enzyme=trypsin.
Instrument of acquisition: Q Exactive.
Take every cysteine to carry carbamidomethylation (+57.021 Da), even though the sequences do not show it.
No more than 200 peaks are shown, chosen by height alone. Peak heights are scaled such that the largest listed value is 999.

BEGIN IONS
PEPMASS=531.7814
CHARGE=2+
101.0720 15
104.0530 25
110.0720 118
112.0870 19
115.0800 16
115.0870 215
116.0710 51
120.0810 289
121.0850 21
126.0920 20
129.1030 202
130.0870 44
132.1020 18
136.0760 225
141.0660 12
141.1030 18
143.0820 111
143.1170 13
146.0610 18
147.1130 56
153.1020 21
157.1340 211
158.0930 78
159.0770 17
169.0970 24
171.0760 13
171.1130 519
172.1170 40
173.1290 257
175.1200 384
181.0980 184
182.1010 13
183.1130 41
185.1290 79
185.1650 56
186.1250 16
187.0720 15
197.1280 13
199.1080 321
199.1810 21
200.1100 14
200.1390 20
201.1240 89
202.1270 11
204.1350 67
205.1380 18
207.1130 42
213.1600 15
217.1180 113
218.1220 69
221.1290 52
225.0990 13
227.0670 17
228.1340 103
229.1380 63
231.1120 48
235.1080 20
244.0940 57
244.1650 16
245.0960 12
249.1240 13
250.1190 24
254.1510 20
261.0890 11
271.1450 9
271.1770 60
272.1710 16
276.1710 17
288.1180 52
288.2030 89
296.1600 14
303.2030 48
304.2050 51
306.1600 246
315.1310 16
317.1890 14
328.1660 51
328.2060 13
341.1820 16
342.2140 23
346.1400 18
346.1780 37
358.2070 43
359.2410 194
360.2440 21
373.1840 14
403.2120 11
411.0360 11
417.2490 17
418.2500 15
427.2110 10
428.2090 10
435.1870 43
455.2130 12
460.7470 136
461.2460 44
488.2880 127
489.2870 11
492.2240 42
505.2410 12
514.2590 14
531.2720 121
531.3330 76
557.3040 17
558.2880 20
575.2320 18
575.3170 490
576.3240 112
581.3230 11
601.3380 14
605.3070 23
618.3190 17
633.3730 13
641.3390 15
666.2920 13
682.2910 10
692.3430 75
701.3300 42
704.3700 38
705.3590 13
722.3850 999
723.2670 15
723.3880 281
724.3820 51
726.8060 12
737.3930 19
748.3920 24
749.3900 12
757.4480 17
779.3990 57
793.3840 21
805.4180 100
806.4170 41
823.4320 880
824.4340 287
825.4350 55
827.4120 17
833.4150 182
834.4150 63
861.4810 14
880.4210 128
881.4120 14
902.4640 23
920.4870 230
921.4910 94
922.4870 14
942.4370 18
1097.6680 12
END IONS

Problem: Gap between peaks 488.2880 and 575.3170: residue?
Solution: The separation is 87.0290, consistent with serine (S) at residue mass 87.0320.

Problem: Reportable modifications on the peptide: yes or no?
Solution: No reportable modification.

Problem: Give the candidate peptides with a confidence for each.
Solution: {"AAPTFSEALR": "confident"}

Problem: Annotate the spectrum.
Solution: 722.3850 -> y6 | 823.4320 -> y7 | 171.1130 -> internal PT-CO | 575.3170 -> y5 | 175.1200 -> y1 | 199.1080 -> internal PT | 120.0810 -> imm(F) | 824.4340 -> y7 isotope | 723.3880 -> y6 isotope | 920.4870 -> y8 | 115.0870 -> a2 | 157.1340 -> internal AL-CO | 359.2410 -> y3 | 181.0980 -> internal PT-H2O | 460.7470 -> y8++ | 488.2880 -> y4 | 576.3240 -> y5 isotope | 143.0820 -> b2 | 805.4180 -> y7-H2O | 921.4910 -> y8 isotope | 288.2030 -> y2 | 185.1290 -> internal AL | 158.0930 -> y1-NH3 | 271.1770 -> y2-NH3 | 825.4350 -> y7 2nd isotope | 288.1180 -> internal SEA | 221.1290 -> internal TF-CO | 328.1660 -> internal PTF-H2O | 231.1120 -> internal TF-H2O | 461.2460 -> y8++ isotope | 435.1870 -> internal FSEA | 207.1130 -> internal FS-CO | 806.4170 -> y7-H2O isotope | 172.1170 -> internal PT-CO isotope | 704.3700 -> y6-H2O | 346.1780 -> internal PTF | 169.0970 -> internal AP | 342.2140 -> y3-NH3 | 360.2440 -> y3 isotope | 121.0850 -> imm(F) isotope | 235.1080 -> internal FS | 558.2880 -> y5-NH3 | 112.0870 -> imm(R-NH3) | 141.1030 -> internal AP-CO | 557.3040 -> y5-H2O | 341.1820 -> b4 | 200.1100 -> internal PT isotope | 922.4870 -> y8 2nd isotope | 182.1010 -> internal PT-H2O isotope | 249.1240 -> internal TF | 705.3590 -> y6-NH3 | 489.2870 -> y4 isotope | 403.2120 -> y7-H2O++

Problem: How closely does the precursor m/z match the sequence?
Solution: Using the theoretical m/z of 531.7826, one obtains an error of -2.2 ppm.